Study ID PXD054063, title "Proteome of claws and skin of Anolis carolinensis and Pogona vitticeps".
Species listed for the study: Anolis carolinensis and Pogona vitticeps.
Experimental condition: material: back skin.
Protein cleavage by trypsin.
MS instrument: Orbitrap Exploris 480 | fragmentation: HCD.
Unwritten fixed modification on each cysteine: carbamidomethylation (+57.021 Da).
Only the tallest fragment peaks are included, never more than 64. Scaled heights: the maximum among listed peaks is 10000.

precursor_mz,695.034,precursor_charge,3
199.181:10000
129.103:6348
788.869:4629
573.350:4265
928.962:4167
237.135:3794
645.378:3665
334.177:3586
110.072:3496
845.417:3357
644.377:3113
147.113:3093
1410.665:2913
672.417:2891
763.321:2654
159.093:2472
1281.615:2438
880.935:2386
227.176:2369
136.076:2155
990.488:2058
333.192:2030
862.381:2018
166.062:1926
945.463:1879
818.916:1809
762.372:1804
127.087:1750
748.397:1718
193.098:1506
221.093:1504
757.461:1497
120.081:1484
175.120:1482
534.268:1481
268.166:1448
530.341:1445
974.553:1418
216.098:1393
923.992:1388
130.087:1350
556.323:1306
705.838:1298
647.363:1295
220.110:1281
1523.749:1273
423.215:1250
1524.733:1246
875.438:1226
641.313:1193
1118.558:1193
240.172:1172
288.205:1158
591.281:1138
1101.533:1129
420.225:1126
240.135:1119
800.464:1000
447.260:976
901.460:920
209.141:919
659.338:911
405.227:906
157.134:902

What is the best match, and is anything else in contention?
IIGYLIEYQKVGDEEWK, probability 99%

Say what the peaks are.
a2 = 199.181 | y1-H2O = 129.103 | y15(2+) = 928.962 | internal-IGY = 334.177 | y1 = 147.113 | y11 = 1410.665 | y6 = 763.321 | imm(W) = 159.093 | y10 = 1281.615 | b2 = 227.176 | imm(Y) = 136.076 | y8 = 990.488 | y2 = 333.192 | y7 = 862.381 | y13(2+) = 818.916 | y12(2+) = 762.372 | y1-NH3 = 130.087 | y11(2+) = 705.838 | y12 = 1523.749 | y10(2+) = 641.313 | y9 = 1118.558 | y4 = 591.281 | y9-NH3 = 1101.533 | internal-YQK = 420.225 | b4 = 447.260

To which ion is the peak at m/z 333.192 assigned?
Peak at m/z 333.192, assigned y2: the last 2 residues (WK), charge 1+.

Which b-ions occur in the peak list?
b2 and b4.